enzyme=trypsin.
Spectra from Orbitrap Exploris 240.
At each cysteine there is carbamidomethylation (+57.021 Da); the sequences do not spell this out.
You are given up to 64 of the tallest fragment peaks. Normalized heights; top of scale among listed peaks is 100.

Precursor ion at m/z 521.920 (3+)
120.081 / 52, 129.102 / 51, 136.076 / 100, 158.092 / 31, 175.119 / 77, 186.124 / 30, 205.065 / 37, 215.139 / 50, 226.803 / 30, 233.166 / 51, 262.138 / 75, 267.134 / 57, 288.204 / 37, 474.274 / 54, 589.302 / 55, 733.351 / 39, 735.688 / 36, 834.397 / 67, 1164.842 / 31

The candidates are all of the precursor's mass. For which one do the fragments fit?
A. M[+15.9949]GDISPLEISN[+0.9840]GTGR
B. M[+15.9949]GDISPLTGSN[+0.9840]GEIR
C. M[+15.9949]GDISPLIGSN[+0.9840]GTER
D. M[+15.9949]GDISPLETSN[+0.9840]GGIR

Answer: B, M[+15.9949]GDISPLTGSN[+0.9840]GEIR. Matched b and y fragment ions: 3 for A, 7 for B, 3 for C and 4 for D.

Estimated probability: 98%
Explained peaks: y1 +R (175.119), y2 +I (288.204), y4 +GE (474.274), y5 +N[+0.9840] (589.302), y7 +GS (733.351), y8 +T (834.397), b2 +M[+15.9949]G (205.065), y1-NH3 (158.092), internal LT (215.139)